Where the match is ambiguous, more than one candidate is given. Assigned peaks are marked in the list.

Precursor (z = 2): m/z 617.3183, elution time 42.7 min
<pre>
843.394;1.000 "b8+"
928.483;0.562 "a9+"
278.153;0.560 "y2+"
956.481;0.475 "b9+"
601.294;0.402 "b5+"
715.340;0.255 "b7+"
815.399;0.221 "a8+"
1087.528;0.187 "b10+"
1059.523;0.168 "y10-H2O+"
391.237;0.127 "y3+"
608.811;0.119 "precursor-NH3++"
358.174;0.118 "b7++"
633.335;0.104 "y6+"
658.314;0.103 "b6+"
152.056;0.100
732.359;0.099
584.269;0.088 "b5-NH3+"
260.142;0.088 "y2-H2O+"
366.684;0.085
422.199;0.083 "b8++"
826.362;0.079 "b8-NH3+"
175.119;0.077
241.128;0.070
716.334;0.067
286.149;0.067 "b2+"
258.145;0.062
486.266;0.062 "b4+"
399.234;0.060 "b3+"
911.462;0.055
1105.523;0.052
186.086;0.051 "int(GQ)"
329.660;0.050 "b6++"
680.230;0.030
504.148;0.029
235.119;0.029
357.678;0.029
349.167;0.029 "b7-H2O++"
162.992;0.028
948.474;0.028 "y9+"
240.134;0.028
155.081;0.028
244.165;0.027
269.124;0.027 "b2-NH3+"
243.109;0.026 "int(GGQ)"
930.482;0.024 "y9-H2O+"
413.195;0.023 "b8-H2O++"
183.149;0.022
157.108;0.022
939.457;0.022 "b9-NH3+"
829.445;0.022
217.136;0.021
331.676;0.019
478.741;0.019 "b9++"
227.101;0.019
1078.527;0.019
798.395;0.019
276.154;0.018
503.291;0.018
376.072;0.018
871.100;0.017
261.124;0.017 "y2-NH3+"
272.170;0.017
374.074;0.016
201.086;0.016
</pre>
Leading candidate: RELSDGGQIMK
Est. probability: 99%
Modifications: none
Chemical formula: C50H88N16O18S
Monoisotopic mass: 1232.6183 Da
Precursor mass error: +3.0 ppm
Matched intensity: 82%
Bonds covered: 9 of 10
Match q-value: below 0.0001
Protein: C4-dicarboxylate transport transcriptional regulatory protein DctD (dctD-1, Q5LS76)
Location: 134-144
Measured neutral mass: 1232.622 Da
Stretches of unproven order: R1-E2

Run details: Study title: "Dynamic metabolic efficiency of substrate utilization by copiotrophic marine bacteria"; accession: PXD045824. Species in the dataset: Alteromonas macleodii and Ruegeria pomeroyi DSS-3. Digest: trypsin. Spectra were acquired on Orbitrap Fusion.